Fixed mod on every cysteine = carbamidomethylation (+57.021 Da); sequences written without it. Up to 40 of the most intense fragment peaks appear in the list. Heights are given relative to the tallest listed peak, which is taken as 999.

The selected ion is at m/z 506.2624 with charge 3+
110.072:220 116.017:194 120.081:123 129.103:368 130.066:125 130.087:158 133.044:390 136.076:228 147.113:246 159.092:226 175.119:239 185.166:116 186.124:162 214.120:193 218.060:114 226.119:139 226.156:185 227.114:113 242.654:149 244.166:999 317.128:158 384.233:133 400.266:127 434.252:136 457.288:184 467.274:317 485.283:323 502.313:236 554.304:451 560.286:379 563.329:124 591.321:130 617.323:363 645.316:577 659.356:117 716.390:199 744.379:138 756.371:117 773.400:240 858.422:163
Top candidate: RLGGTCVNVGCVPK
Conf.: firm, 99%
Modified residues: only the fixed ones | Mass error: +0.2 ppm | Bonds covered: 8 of 13 | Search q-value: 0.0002 | Source protein: Glutathione reductase (gtr-1, Q873E8) | Order not fixed by the main ion series: R1-G4, G10-V12
What each peak is:
110.072 220 unknown
116.017 194 unknown
120.081 123 unknown
129.103 368 y1-H2O
130.066 125 unknown
130.087 158 y1-NH3
133.044 390 immonium C(cam)
136.076 228 unknown
147.113 246 y1
159.092 226 unknown
175.119 239 unknown
185.166 116 unknown
186.124 162 internal-VN-CO
214.120 193 internal-VN
218.060 114 internal-GC
226.119 139 unknown
226.156 185 y2-H2O
227.114 113 unknown
242.654 149 unknown
244.166 999 y2
317.128 158 internal-VGC
384.233 133 b4
400.266 127 unknown
434.252 136 unknown
457.288 184 a5
467.274 317 b5-H2O
485.283 323 b5
502.313 236 unknown
554.304 451 unknown
560.286 379 y5
563.329 124 unknown
591.321 130 unknown
617.323 363 a6
645.316 577 b6
659.356 117 y6
716.390 199 a7
744.379 138 b7
756.371 117 y7-NH3
773.400 240 y7
858.422 163 b8

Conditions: Sample organism: Neurospora crassa. Sample conditions: strain: FGSC 2489; genotype: wild type; medium: Vogel's salts, pre-grown on 2% sucrose; treatment: D-xylose; dose: 2 mM; time: 2 minute. The digestion used trypsin. Instrument of acquisition: Q Exactive.